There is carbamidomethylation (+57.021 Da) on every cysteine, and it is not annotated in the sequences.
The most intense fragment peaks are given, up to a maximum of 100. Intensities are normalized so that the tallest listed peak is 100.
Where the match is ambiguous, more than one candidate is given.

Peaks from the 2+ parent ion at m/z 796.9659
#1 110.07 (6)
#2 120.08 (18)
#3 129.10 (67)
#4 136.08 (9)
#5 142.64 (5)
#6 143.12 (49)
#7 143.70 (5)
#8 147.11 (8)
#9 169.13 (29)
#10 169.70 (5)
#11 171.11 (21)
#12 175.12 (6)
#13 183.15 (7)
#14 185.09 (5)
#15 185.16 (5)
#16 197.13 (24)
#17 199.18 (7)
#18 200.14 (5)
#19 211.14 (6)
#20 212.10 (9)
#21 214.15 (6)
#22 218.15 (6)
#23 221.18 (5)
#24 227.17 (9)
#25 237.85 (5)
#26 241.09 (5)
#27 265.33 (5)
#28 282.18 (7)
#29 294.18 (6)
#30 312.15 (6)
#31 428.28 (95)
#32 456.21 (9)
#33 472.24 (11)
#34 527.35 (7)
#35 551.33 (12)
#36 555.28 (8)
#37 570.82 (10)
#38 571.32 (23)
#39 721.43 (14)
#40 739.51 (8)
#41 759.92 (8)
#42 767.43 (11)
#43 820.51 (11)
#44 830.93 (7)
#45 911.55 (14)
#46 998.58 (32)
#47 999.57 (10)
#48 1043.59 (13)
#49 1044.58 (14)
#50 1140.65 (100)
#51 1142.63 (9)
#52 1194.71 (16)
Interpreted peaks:
y1 +K: 147.11
y2 +A: 218.15
y4 +PL: 428.28
y5 +V: 527.35
y7 +VL: 739.51
y9 +GD: 911.55
y10 +S: 998.58
y12 +PV: 1194.71
b2 +GI: 171.11
y1-H2O: 129.10
y2-H2O: 200.14
a2: 143.12
internal PLA: 282.18
internal DPV: 312.15
internal PVSGD: 456.21
Assignment: GILDPVSGDVLVPLAK, 99%
Mods: none
Formula: C73H125N17O22
Theoretical neutral mass: 1591.9185 Da
Precursor mass error: -0.8 ppm
Intensity explained: 44%
Source protein: Microtubule-actin cross-linking factor 1 isoform X1 (LOC408779, A0A7M7MKD6)

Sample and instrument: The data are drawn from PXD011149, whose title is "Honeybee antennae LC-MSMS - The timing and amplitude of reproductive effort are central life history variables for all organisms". Taxon: Apis mellifera. Digestion protease: trypsin. The mass spectrometer used for acquisition was Q Exactive.